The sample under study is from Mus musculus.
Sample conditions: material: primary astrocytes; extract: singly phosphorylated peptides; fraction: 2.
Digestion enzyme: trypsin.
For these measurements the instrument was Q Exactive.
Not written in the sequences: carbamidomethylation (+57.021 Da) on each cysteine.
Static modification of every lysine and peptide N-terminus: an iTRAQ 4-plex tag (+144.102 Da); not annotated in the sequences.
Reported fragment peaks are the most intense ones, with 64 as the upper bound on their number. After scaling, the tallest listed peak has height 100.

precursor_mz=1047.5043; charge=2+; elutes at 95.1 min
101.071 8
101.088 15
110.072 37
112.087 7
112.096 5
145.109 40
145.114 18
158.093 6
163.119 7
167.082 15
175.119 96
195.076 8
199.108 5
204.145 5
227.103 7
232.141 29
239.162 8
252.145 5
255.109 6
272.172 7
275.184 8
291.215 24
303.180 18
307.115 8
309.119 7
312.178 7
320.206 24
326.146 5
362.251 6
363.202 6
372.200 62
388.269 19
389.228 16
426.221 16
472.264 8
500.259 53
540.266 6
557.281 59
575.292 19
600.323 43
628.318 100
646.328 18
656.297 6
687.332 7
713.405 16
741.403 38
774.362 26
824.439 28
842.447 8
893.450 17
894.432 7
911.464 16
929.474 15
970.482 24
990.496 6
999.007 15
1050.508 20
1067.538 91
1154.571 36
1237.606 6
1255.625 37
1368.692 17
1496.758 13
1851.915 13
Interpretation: SAS[+79.9663]QGALTSPPVSFNNHR (near certain)
Modified residues: phosphorylation on S3; Chemical formula: C83[13C]3H137N27[15N]O31P; Precursor error: +6.1 ppm; Matched intensity: 69%; Bonds covered: 14 of 17; Protein's organism: Mus musculus; Measured neutral mass: 2092.994 Da; Stretches of unproven order: S3-Q4, G5-A6, P11-V12
Peak assignments: imm. Q = 101.07, imm. H = 110.07, imm. R-NH3 = 112.09, tag ion = 145.11, y1-NH3 = 158.09, y1 = 175.12, a1 = 204.15, b1 = 232.14, a2 = 275.18, b2 = 303.18, y2 = 312.18, b3-H3PO4 = 372.20, y3 = 426.22, b4-H3PO4 = 500.26, y4 = 540.27, b5-H3PO4 = 557.28, y11(2+) = 628.32, y5 = 687.33, b7-H3PO4 = 741.40, y6 = 774.36, b8-H3PO4 = 842.45, b17-H3PO4(2+) = 911.46, b9-H3PO4 = 929.47, y8 = 970.48, y9-NH3 = 1050.51, y9 = 1067.54, y10 = 1154.57, y11-H2O = 1237.61, y11 = 1255.63, y12 = 1368.69, y14 = 1496.76